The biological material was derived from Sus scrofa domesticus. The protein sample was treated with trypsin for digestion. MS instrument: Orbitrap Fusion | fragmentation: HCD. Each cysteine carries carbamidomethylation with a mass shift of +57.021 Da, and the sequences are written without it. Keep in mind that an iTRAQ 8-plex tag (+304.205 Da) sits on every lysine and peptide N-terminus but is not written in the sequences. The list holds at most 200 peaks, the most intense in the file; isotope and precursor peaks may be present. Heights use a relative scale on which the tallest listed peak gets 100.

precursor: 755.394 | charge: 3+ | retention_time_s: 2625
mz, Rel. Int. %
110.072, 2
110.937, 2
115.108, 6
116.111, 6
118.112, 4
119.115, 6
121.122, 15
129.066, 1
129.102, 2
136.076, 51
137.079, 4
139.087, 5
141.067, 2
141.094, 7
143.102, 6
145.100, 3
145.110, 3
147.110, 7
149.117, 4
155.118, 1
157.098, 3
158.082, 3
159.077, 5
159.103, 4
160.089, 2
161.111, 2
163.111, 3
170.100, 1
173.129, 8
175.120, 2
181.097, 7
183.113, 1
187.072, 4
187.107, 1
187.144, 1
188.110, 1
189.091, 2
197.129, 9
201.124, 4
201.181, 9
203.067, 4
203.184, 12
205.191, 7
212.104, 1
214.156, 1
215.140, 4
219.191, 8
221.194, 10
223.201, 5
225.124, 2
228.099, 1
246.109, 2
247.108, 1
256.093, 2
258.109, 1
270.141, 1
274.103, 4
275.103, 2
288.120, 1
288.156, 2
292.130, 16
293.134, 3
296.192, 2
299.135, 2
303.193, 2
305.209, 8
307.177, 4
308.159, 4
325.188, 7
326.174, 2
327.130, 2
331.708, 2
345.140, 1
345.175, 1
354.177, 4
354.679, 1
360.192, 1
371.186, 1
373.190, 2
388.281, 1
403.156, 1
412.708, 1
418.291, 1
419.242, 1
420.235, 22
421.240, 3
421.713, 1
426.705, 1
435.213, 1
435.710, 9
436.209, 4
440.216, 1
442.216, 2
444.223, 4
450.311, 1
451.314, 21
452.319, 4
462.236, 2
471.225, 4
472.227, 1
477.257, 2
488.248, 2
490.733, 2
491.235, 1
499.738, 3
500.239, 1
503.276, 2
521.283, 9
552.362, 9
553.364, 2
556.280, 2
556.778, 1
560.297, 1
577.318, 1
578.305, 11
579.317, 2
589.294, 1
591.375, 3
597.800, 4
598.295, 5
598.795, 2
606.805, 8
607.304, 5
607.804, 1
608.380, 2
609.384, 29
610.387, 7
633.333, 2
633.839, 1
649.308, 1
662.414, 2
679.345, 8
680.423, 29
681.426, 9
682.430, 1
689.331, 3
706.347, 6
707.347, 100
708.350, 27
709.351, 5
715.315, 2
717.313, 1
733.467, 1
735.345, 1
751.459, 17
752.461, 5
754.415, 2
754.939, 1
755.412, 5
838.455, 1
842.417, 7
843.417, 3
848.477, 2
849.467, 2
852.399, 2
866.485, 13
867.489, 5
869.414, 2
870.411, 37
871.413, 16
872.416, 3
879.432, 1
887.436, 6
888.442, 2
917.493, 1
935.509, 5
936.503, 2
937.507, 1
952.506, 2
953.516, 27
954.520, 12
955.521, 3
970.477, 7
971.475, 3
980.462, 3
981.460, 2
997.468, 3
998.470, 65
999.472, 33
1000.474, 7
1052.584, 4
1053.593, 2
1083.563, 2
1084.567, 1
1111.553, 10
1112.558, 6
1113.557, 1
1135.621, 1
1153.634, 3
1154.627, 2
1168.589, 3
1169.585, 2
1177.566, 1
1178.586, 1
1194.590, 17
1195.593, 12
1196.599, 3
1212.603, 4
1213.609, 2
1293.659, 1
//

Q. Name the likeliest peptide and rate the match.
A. DTGEYQITVSN[Deamidated]AAGTK
ID confidence: 99%

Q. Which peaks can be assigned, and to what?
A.
451.314 → y1
552.362 → y2
609.384 → y3
680.423 → y4
751.459 → y5
866.485 → y6
953.516 → y7
477.257 → y7^2+
1052.584 → y8
1153.634 → y9
577.318 → y9^2+
420.235 → b1
521.283 → b2
578.305 → b3
707.347 → b4
870.411 → b5
998.470 → b6
1111.553 → b7
1212.603 → b8
591.375 → y3-H2O
296.192 → y3-H2O^2+
662.414 → y4-H2O
331.708 → y4-H2O^2+
848.477 → y6-H2O
849.467 → y6-NH3
935.509 → y7-H2O
1135.621 → y9-H2O
503.276 → b2-H2O
560.297 → b3-H2O
689.331 → b4-H2O
852.399 → b5-H2O
980.462 → b6-H2O
1194.590 → b8-H2O
1293.659 → b9-H2O
842.417 → a5
970.477 → a6
1083.563 → a7
129.066 → internal AG
141.067 → internal TG-H2O
159.077 → internal TG
173.129 → internal TV-CO
183.113 → internal TV-H2O
187.072 → internal GE
187.107 → internal VS
187.144 → internal IT-CO
197.129 → internal IT-H2O
201.124 → internal TV
203.067 → internal SN[Deamidated]
215.140 → internal IT
256.093 → internal SN[Deamidated]A-H2O
258.109 → internal N[Deamidated]AA
270.141 → internal TVS-H2O
274.103 → internal SN[Deamidated]A
288.120 → internal TGE
288.156 → internal TVS
292.130 → internal YQ
345.140 → internal SN[Deamidated]AA
136.076 → imm. Y
305.209 → intact tag
115.108 → reporter ion
116.111 → reporter ion
118.112 → reporter ion
119.115 → reporter ion
121.122 → reporter ion
137.079 → imm. Y iso1
293.134 → internal YQ iso1
421.240 → b1 iso1
452.319 → y1 iso1
553.364 → y2 iso1
610.387 → y3 iso1
681.426 → y4 iso1
682.430 → y4 iso2
708.350 → b4 iso1
709.351 → b4 iso2
752.461 → y5 iso1
843.417 → a5 iso1
867.489 → y6 iso1
871.413 → b5 iso1
872.416 → b5 iso2
954.520 → y7 iso1
955.521 → y7 iso2
971.475 → a6 iso1
981.460 → b6-H2O iso1
999.472 → b6 iso1
1000.474 → b6 iso2
1053.593 → y8 iso1
1084.567 → a7 iso1
1112.558 → b7 iso1
1113.557 → b7 iso2
1154.627 → y9 iso1
1195.593 → b8-H2O iso1
1196.599 → b8-H2O iso2
1213.609 → b8 iso1

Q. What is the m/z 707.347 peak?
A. At m/z 707.347 the ion is b4, which denotes the first 4 residues (DTGE), charge 1+.

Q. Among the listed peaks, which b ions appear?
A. b1, b2, b3, b4, b5, b6, b7 and b8.

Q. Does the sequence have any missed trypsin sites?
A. Missed cleavages: none.

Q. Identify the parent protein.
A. Titin (A0A480SN35), residues 12352 to 12367; number of other genes with the same peptide: 19.